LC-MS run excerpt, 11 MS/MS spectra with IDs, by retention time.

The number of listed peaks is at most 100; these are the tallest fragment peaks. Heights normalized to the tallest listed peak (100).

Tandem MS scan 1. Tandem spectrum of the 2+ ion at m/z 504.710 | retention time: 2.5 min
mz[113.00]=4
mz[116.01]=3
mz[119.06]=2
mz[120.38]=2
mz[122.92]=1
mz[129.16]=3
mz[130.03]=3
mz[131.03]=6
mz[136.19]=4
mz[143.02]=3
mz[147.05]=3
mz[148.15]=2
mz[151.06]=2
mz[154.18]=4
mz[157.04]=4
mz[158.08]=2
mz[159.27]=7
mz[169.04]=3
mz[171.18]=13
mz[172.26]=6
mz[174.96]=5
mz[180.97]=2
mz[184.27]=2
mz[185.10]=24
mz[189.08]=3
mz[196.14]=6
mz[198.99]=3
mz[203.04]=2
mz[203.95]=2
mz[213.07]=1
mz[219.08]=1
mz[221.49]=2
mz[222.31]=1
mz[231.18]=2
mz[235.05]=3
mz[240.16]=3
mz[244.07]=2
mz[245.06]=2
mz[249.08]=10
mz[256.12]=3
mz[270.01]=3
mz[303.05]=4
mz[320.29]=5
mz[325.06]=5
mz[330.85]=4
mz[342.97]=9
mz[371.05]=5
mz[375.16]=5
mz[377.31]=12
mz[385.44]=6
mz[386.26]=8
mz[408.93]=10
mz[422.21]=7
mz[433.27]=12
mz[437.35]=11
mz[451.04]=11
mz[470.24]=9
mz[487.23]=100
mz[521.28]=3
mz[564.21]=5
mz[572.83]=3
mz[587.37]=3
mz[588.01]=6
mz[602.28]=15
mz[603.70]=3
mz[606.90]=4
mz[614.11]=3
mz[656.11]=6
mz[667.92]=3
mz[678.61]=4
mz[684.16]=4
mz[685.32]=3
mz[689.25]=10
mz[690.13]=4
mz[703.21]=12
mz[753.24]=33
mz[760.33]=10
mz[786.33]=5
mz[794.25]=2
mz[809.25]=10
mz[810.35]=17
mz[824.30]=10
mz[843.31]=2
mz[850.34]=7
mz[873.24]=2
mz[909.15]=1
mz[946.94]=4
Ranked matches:
* SPAPM(ox)SC(cam)DK - probable
Explained peaks:
ion	m/z
y1	147.05
y3	422.21
y6	753.24
y6^2+	377.31
y7	824.30
b2	185.10
b3	256.12
b6	587.37
y1-18	129.16
a2	157.04

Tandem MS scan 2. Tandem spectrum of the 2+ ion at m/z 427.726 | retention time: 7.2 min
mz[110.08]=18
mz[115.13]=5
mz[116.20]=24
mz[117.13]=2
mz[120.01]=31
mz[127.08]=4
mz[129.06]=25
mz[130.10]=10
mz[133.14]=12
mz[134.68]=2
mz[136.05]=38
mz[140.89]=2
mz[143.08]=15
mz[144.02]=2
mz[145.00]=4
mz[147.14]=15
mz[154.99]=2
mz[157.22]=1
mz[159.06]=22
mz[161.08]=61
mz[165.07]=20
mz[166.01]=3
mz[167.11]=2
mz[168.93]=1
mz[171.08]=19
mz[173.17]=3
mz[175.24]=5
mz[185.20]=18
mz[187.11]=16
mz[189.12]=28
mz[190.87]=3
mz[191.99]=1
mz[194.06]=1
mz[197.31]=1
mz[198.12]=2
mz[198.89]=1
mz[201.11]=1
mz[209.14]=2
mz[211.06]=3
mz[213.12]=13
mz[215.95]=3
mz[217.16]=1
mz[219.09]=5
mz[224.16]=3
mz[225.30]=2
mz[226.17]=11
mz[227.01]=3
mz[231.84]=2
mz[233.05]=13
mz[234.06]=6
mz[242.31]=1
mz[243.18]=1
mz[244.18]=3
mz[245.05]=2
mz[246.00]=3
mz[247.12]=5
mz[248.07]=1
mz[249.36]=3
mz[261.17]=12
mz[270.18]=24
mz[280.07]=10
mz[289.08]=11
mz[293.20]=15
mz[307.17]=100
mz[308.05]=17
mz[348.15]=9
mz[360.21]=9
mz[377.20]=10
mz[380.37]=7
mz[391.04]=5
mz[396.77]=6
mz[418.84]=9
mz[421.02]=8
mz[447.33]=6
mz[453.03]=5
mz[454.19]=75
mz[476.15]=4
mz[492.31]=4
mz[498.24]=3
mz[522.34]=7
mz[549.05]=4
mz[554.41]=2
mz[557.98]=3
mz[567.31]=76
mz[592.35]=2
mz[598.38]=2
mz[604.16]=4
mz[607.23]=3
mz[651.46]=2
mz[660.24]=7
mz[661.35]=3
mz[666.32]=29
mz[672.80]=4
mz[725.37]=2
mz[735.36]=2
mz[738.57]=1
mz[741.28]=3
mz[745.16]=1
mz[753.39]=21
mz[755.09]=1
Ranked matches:
* TSVLFC(cam)K - confident
Explained peaks:
ion	m/z
y1	147.14
y2	307.17
y3	454.19
y4	567.31
y5	666.32
y6	753.39
y6^2+	377.20
b2	189.12
y1-18	129.06
y2-18	289.08
b2-18	171.08
b3-18	270.18
a2	161.08
p-18^2+	418.84
Imm-F	120.01

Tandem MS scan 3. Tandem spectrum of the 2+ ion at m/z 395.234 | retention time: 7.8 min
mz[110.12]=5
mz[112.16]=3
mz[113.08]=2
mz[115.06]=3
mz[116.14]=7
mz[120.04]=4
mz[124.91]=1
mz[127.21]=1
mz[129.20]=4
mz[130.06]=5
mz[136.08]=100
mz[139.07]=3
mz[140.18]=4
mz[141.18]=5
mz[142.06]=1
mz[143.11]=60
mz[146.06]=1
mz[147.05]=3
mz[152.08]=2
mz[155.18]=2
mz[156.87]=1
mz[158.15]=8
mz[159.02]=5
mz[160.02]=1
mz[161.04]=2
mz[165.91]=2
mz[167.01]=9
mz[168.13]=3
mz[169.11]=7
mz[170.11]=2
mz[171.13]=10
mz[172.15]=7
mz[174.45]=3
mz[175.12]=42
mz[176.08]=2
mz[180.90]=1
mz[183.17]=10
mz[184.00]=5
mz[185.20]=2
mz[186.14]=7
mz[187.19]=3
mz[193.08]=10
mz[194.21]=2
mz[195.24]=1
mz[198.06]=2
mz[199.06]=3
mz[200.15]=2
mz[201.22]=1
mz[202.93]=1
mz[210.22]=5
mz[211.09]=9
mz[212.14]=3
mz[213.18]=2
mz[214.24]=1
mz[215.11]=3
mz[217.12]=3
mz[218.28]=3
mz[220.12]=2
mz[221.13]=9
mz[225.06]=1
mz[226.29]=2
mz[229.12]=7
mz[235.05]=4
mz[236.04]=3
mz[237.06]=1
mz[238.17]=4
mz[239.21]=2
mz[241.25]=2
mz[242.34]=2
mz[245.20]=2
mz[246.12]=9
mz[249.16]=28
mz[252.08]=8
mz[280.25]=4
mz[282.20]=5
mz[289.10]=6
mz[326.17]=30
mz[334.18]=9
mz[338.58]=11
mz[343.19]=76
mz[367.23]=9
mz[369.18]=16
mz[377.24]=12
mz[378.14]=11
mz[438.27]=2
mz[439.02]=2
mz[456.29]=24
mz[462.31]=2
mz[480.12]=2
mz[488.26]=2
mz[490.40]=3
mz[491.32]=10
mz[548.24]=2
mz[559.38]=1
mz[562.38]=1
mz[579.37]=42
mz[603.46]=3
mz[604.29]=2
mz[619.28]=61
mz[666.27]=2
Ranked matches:
* GLYIPAR - probable
Explained peaks:
ion	m/z
y1	175.12
y2	246.12
y3	343.19
y4	456.29
y5	619.28
b2	171.13
b3	334.18
y3-17	326.17
a2	143.11
Imm-Y	136.08

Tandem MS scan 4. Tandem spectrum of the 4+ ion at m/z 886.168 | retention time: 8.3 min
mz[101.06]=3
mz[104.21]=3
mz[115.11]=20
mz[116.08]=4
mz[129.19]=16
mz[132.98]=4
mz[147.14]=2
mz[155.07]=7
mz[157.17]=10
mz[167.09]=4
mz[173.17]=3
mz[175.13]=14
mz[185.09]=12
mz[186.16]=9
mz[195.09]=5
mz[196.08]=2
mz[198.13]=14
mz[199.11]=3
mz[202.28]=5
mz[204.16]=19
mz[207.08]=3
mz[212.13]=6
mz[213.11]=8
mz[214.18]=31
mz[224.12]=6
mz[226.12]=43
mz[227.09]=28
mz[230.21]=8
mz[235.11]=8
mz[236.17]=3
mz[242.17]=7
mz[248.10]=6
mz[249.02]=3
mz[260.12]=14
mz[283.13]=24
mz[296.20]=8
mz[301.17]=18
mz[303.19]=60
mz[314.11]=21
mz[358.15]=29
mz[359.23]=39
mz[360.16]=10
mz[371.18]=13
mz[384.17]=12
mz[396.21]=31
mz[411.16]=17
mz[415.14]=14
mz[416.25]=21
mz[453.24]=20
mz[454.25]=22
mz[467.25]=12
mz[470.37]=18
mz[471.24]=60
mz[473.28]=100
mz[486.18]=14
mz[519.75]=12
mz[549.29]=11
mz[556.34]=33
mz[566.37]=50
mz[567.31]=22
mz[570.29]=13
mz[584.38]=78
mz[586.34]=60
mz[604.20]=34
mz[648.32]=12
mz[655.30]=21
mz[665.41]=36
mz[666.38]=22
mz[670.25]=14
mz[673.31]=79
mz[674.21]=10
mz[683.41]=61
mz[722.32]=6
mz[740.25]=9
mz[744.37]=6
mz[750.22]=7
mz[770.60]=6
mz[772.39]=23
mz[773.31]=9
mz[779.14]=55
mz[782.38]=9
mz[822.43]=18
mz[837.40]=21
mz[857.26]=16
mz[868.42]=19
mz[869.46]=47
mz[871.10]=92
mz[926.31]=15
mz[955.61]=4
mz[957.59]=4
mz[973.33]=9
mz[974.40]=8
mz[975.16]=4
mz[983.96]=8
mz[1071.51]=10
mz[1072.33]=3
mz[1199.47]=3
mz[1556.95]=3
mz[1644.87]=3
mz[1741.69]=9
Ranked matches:
* KTQPSMVSNPGSC(cam)SDPQPSPEMKPHSYLDAIR - confident
Explained peaks:
ion	m/z
y1	175.13
y3	359.23
y6	750.22
y9	1071.51
y13	1556.95
y13^2+	779.14
y14^2+	822.43
y15^2+	871.10
y23^3+	857.26
b2	230.21
b3	358.15
b6	673.31
b7	772.39
b9	973.33
y1-18	157.17
y5-17	570.29
b2-18	212.13
b2-17	213.11
b6-18	655.30
a1	101.06
a2	202.28
a7	744.37
y7 or b16^2+	837.40
Imm-M	104.21
y3 M+1	360.16
b6 M+1	674.21
b7 M+1	773.31
y9 M+1	1072.33

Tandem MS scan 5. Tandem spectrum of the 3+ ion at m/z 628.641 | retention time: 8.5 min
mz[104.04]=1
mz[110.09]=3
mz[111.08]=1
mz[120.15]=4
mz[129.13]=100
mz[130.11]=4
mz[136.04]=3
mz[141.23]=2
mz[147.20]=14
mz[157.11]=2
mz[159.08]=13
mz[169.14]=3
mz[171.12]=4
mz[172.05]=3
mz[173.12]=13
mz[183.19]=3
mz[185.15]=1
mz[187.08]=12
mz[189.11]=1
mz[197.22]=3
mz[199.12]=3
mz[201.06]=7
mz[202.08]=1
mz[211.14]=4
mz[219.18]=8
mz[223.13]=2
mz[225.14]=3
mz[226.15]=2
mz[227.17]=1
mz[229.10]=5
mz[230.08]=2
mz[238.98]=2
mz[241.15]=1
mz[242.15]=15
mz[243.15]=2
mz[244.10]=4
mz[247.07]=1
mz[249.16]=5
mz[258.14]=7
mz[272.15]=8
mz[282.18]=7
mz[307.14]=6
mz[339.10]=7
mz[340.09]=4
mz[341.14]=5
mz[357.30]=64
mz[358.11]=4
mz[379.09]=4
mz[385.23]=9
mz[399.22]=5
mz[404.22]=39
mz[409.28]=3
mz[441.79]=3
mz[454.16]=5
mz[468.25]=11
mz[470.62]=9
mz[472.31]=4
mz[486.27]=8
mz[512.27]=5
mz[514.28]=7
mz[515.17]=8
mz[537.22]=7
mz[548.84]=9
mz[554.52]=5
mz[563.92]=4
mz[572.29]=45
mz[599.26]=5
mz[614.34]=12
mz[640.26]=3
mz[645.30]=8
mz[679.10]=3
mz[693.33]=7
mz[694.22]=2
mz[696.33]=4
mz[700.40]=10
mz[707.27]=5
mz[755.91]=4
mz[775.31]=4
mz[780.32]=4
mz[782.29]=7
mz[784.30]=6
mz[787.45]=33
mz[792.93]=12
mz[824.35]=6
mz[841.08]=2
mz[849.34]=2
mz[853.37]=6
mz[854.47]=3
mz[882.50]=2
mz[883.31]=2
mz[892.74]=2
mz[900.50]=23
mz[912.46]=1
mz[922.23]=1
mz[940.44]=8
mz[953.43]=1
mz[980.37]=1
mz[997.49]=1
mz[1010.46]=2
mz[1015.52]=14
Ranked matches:
* VSLGNGEMGVSAHLQPC(cam)K - confident
Explained peaks:
ion	m/z
y1	147.20
y2	307.14
y3	404.22
y5	645.30
y7	853.37
y8	940.44
y10^2+	548.84
y11^2+	614.34
y15^2+	792.93
b2	187.08
b4	357.30
y1-18	129.13
y4-18	514.28
y4-17	515.17
b2-18	169.14
b3-18	282.18
b7-17	640.26
a2	159.08
a3	272.15
Imm-H	110.09
b4 M+1	358.11
y7 M+1	854.47

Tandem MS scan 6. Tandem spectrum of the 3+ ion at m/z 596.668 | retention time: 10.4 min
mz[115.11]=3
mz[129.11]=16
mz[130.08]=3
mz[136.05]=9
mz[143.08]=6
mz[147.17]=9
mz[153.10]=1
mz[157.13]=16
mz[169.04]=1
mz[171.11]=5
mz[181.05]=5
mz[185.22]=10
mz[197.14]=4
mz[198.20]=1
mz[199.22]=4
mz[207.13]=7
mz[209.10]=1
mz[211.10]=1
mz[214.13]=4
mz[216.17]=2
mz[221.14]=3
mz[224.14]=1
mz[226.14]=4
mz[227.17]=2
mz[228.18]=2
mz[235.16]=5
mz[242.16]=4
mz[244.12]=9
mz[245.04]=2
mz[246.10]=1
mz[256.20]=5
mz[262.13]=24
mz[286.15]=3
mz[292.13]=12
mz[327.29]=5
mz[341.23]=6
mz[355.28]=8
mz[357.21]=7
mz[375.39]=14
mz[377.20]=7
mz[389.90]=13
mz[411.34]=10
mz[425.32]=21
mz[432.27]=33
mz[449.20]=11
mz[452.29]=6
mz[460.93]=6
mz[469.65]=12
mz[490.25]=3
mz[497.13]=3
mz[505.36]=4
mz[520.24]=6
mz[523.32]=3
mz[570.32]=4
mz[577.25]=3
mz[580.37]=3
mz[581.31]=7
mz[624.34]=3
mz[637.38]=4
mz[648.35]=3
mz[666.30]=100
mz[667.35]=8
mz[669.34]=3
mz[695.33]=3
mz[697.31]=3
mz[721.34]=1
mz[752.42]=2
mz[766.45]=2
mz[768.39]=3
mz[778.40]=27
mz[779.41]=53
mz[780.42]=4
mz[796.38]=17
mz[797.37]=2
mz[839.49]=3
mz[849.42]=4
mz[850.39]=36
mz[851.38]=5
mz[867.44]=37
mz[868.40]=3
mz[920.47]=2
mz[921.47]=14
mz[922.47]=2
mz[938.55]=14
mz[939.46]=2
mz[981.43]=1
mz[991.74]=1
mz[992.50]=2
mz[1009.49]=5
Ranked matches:
* VDGKHSNEAALILHRK - confident
Explained peaks:
ion	m/z
y1	147.17
y5	666.30
y6	779.41
y7	850.39
y8	921.47
b6	624.34
b8	867.44
b9	938.55
b9^2+	469.65
b10	1009.49
b10^2+	505.36
y1-18	129.11
y5-18	648.35
y14-18^2+	778.40
b8-18^2+	425.32
a3	244.12
y5 M+1	667.35
y6 M+1	780.42
y7 M+1	851.38
b8 M+1	868.40
y8 M+1	922.47
b9 M+1	939.46

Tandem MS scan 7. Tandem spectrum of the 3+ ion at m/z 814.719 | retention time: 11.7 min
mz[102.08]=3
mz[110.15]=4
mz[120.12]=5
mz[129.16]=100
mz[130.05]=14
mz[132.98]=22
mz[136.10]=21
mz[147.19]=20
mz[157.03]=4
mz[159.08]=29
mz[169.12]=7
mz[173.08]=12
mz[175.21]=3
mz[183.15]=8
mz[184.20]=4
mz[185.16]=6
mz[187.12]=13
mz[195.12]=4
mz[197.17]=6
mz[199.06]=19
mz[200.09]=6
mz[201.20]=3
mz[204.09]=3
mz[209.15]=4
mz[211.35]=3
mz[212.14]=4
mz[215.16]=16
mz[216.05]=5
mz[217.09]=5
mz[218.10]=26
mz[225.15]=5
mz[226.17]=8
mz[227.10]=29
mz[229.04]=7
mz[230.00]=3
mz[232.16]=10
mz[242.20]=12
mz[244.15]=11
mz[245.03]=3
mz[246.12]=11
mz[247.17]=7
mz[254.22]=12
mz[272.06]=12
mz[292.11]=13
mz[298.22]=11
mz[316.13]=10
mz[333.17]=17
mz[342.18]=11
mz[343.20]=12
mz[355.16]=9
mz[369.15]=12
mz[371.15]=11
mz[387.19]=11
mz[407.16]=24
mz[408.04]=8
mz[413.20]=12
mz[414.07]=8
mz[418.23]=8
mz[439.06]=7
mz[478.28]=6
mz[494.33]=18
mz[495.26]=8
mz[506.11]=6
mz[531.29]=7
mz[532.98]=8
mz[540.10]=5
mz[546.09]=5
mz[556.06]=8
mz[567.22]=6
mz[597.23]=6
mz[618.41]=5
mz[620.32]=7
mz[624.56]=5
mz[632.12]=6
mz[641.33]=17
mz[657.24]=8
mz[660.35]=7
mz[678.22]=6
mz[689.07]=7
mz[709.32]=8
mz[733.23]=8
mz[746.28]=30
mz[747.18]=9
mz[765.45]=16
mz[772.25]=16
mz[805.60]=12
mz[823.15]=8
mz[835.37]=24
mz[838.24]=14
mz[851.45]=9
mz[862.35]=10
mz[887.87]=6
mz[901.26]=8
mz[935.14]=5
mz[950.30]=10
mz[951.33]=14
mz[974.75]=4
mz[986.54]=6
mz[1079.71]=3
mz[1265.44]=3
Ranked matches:
* YKDVTAC(cam)LPEWEDGHFYLAK - confident
Explained peaks:
ion	m/z
y2	218.10
y4	494.33
y5	641.33
y7	835.37
y7^2+	418.23
y8	950.30
y12^2+	746.28
b2	292.11
b3	407.16
b3^2+	204.09
b6	678.22
b7	838.24
b8	951.33
b15^2+	901.26
y1-18	129.16
b6-18	660.35
Imm-F	120.12
Imm-Y	136.10
Imm-W	159.08
b3 M+1	408.04

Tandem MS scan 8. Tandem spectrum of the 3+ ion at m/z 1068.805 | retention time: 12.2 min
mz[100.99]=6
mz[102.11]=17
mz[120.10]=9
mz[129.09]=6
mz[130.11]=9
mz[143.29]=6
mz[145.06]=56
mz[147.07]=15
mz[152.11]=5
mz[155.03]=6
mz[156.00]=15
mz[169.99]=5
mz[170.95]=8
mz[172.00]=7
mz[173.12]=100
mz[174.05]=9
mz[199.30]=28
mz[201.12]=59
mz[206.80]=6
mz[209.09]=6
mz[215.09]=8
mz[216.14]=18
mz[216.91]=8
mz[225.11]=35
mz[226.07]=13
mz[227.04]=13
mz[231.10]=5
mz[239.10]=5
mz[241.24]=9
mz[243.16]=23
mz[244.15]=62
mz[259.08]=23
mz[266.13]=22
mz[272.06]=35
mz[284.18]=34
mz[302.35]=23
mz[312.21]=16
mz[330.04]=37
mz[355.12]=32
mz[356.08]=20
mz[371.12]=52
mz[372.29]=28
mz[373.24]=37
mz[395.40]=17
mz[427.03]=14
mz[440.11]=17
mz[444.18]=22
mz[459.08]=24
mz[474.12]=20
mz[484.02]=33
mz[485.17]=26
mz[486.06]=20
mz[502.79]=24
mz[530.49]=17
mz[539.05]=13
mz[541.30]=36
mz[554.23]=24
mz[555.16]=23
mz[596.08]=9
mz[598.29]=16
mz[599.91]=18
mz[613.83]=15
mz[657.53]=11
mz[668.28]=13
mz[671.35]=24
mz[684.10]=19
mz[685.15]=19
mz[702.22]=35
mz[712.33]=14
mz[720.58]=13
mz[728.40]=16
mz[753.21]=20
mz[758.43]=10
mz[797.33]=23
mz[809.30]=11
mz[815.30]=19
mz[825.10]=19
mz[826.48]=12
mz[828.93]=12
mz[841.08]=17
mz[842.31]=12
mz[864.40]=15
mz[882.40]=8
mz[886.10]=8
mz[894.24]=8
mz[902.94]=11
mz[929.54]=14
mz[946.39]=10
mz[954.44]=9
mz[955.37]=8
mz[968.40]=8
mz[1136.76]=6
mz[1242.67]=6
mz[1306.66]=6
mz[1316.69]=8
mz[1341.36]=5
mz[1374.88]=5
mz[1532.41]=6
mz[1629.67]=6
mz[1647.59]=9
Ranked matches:
* TAAEAEEILENTNGDDLIEDDEM(ox)EGISHK - probable
Explained peaks:
ion	m/z
y1	147.07
y2	284.18
y3	371.12
y5	541.30
y8	946.39
y23^2+	1316.69
b2	173.12
b3	244.15
b4	373.24
b5	444.18
b7	702.22
b8	815.30
b17^2+	894.24
y1-18	129.09
y1-17	130.11
y2-18	266.13
y14-17	1629.67
b2-18	155.03
b4-18	355.12
a2	145.06
a3	216.14
b8-18 or y21^3+	797.33

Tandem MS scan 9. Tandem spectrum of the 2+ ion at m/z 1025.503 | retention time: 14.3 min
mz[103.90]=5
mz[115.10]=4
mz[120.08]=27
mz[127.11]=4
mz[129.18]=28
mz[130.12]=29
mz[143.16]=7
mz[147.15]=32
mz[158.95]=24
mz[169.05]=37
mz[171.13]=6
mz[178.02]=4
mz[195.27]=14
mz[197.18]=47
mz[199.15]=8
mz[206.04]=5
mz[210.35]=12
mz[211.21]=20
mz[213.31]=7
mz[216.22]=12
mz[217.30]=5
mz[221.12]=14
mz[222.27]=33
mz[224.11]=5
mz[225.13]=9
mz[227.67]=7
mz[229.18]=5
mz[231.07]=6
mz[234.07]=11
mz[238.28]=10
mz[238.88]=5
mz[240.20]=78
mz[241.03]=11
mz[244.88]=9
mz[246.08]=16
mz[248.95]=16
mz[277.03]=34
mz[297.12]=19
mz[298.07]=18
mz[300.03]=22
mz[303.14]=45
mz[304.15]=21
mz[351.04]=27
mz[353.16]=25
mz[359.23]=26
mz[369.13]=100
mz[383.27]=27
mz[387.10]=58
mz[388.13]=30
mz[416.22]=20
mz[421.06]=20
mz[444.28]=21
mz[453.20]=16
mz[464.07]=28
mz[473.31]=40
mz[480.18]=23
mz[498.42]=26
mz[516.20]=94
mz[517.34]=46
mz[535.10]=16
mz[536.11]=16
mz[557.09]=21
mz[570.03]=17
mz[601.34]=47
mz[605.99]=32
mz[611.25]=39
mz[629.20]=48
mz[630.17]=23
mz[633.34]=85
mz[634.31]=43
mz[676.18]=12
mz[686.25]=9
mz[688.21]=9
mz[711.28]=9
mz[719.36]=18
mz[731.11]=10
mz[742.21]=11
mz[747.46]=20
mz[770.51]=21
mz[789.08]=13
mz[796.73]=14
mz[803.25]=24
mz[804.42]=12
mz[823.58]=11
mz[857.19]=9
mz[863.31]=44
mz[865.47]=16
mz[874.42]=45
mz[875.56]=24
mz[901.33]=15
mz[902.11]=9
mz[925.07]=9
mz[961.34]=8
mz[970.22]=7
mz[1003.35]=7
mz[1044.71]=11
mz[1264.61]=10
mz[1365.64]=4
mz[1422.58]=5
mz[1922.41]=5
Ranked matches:
* (pyro)-QKFEIGTMEEAGIC(cam)GLGVK - confident
Explained peaks:
ion	m/z
y1	147.15
y2	246.08
y3	303.14
y4	416.22
y5	473.31
y6	633.34
y9	874.42
y10	1003.35
y14^2+	711.28
y18^2+	970.22
b2	240.20
b3	387.10
b4	516.20
b5	629.20
b6	686.25
y1-17	130.12
y2-17	229.18
b3-18	369.13
b5-18	611.25
b8-17	901.33
a3	359.23
a5	601.34
Imm-M	103.90
Imm-F	120.08
b5 M+1	630.17
y6 M+1	634.31
y9 M+1	875.56

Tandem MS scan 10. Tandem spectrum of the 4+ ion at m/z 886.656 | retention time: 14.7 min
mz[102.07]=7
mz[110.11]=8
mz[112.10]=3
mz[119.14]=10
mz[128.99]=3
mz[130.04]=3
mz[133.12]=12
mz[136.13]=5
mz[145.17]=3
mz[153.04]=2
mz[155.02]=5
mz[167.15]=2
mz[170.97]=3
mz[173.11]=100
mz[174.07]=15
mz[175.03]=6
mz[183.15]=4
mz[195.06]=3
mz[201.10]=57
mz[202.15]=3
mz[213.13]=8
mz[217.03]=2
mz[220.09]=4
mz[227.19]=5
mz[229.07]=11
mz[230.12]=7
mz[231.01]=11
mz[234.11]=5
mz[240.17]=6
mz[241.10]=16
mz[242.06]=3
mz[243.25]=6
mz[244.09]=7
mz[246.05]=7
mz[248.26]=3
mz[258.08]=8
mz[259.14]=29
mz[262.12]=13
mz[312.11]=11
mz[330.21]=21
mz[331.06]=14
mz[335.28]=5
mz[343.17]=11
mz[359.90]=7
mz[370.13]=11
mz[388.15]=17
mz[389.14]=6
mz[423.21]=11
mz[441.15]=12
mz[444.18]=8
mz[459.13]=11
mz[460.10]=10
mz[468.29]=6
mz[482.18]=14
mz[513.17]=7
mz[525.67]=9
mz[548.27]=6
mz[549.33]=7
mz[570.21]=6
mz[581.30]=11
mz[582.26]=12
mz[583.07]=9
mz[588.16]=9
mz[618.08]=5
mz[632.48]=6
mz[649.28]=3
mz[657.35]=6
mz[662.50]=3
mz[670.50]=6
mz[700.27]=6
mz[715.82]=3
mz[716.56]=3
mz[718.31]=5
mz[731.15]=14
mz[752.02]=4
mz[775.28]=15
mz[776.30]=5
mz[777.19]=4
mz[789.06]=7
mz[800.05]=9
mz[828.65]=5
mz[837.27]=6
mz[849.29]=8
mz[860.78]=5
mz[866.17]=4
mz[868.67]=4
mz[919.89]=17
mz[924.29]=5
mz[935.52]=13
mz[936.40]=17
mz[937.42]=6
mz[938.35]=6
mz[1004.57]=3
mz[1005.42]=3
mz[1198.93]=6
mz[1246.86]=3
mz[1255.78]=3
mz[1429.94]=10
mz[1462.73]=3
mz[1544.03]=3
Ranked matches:
* SLEEEVTC(cam)SIC(cam)LDYLRDPVTIDC(cam)GHVFC(cam)R - confident
Explained peaks:
ion	m/z
y2	335.28
y3	482.18
y4	581.30
y5	718.31
y6	775.28
y6^2+	388.15
y7	935.52
y8^2+	525.67
y9^2+	582.26
y12^2+	731.15
y16^2+	1004.57
b2	201.10
b3	330.21
b4	459.13
b5	588.16
y5-18	700.27
b2-18	183.15
b3-18	312.11
b4-18	441.15
b5-18	570.21
a2	173.11
Imm-H	110.11
Imm-Y	136.13
y6 M+1	776.30

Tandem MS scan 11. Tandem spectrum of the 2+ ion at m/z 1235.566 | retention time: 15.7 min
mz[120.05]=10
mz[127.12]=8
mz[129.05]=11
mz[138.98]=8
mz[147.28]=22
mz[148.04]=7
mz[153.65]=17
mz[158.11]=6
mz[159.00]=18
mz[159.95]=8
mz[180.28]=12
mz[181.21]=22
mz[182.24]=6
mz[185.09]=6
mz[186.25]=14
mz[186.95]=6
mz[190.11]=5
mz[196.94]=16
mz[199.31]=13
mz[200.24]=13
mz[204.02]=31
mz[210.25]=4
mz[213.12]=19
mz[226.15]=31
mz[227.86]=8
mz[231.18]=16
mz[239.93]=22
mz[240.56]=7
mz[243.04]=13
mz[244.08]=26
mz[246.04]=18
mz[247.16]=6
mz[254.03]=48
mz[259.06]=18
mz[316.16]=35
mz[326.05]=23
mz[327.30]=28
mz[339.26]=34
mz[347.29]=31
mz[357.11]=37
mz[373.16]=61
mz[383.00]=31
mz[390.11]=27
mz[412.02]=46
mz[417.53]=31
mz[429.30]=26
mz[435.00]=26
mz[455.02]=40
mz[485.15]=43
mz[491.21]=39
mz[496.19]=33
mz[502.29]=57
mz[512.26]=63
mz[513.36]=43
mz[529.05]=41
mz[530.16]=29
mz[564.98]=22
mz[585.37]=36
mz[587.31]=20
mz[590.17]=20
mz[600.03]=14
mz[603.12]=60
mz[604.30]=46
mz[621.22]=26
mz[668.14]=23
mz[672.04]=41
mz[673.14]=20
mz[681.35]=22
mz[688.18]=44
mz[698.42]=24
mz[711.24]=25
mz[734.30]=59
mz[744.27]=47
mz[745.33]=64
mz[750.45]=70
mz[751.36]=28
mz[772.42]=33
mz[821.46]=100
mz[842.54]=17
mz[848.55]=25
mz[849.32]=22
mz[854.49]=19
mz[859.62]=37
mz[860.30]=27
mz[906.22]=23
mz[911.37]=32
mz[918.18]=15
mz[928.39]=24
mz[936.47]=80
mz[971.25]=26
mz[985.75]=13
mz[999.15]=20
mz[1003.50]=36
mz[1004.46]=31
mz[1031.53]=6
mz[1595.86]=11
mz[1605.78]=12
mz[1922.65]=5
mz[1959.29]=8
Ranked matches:
* TGNAGEWC(cam)LM(ox)ESDPGVFTELIK - confident
Explained peaks:
ion	m/z
y1	147.28
y3	373.16
y4	502.29
y6	750.45
y8	906.22
y9	1003.50
y12^2+	668.14
y1-18	129.05
y2-17	243.04
y16-18	1922.65
b4-18	326.05
b5-18	383.00
b6-18	512.26
b7-18	698.42
b9-18	971.25
y5 or y11^2+	603.12
Imm-F	120.05
y6 M+1	751.36

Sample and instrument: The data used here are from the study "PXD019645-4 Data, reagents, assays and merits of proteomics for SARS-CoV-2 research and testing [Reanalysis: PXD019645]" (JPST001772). Proteins were digested with trypsin. Instrument: Orbitrap Fusion Lumos. MS2 resolution: low (0.5 m/z tolerance).